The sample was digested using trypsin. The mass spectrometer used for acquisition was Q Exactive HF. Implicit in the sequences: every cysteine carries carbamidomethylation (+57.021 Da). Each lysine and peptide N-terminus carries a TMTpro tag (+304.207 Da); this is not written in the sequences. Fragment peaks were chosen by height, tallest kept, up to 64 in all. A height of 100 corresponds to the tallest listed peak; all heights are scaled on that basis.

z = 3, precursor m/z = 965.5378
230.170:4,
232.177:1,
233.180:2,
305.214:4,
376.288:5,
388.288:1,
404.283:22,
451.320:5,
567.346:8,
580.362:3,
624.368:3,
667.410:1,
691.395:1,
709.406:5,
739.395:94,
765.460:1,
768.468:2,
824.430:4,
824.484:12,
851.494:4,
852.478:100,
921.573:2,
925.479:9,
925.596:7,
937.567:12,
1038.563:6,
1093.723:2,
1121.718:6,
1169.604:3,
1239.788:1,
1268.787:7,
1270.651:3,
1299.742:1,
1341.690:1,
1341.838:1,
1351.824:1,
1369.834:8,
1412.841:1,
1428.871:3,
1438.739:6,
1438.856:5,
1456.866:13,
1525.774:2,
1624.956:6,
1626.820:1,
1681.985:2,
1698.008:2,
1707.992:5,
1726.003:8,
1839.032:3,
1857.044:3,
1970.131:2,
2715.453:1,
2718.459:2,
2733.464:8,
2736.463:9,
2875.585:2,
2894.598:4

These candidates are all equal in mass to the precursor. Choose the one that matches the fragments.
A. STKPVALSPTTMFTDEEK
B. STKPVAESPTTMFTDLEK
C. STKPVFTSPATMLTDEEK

C, namely STKPVFTSPATMLTDEEK. Matched ions (b and y): 8 for A, 6 for B and 21 for C.

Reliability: 0.99
Ion assignments: whole tag at 305.214; y1 at 451.320; y2 at 580.362; y3-H2O at 691.395; y3 at 709.406; y4 at 824.430; y5 at 925.479; b3 at 925.596; y6 at 1038.563; a5 at 1093.723; b5 at 1121.718; y7 at 1169.604; b6 at 1268.787; y8 at 1270.651; y9 at 1341.690; a7 at 1341.838; b7-H2O at 1351.824; b7 at 1369.834; a8 at 1428.871; y10 at 1438.739; b8-H2O at 1438.856; b8 at 1456.866; y11 at 1525.774; b10 at 1624.956; y12 at 1626.820; a11 at 1698.008; b11-H2O at 1707.992; b11 at 1726.003; b12-H2O at 1839.032; b12 at 1857.044; b13 at 1970.131; precursor at 2894.598